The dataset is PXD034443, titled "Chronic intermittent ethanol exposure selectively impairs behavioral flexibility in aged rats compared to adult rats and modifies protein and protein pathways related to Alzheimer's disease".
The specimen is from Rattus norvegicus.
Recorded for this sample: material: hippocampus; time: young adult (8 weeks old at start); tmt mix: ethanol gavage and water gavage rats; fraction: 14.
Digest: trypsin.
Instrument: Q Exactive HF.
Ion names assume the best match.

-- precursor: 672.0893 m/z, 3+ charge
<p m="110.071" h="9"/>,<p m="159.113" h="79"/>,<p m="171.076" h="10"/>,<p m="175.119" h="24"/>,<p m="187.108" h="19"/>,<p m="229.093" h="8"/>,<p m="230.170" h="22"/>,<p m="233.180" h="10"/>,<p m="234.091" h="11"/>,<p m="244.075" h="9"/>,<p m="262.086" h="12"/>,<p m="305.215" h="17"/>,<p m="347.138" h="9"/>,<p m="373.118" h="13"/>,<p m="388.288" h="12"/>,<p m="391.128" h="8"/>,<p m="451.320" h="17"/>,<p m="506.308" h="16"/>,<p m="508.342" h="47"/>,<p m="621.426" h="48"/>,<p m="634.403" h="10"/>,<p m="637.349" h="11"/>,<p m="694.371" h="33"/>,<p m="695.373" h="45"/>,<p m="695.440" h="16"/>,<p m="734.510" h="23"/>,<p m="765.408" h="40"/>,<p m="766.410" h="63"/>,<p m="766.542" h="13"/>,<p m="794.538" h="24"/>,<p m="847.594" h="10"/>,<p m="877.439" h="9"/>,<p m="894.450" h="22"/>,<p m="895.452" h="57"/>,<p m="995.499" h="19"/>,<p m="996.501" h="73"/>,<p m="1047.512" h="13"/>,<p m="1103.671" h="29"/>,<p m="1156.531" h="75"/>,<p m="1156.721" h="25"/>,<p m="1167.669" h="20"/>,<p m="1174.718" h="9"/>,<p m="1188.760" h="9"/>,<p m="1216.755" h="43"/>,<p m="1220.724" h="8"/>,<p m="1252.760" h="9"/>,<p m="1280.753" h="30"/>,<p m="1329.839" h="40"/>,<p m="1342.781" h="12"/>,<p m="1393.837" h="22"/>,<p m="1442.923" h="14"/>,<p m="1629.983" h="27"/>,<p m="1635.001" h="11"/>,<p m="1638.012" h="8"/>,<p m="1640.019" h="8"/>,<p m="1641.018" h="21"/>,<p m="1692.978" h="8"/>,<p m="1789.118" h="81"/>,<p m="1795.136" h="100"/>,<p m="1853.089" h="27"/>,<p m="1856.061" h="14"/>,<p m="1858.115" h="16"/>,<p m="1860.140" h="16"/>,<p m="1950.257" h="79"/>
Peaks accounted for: 305.215 whole tag | 451.320 y1 | 508.342 y2 | 621.426 y3 | 734.510 y4 | 766.542 a2 | 794.538 b2 | 847.594 y5 | 1103.671 b5-CH4SO | 1156.721 y8-CH4SO | 1167.669 b5 | 1216.755 b6-CH4SO | 1220.724 y8 | 1252.760 a6 | 1280.753 b6 | 1329.839 b7-CH4SO | 1393.837 b7 | 1442.923 b8-CH4SO
Peptide call: (tmtpro)-GK(tmtpro)PM(ox)ELIIGK(tmtpro)
Est. probability: 99%
Mods: a TMTpro tag on the N-terminus, a TMTpro tag on K2, oxidation on M4 and a TMTpro tag on K10
Formula: C73[13C]21H163N15[15N]6O23S
Monoisotopic mass: 2013.2478 Da
Intensity explained: 27%
Bonds covered: 6 of 9
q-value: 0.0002
Protein: AH receptor-interacting protein (Aip, Q5FWY5)
Protein positions: 57-66
Measured neutral mass: 2013.246 Da
Order not fixed by the main ion series: G1-K2, P3-E5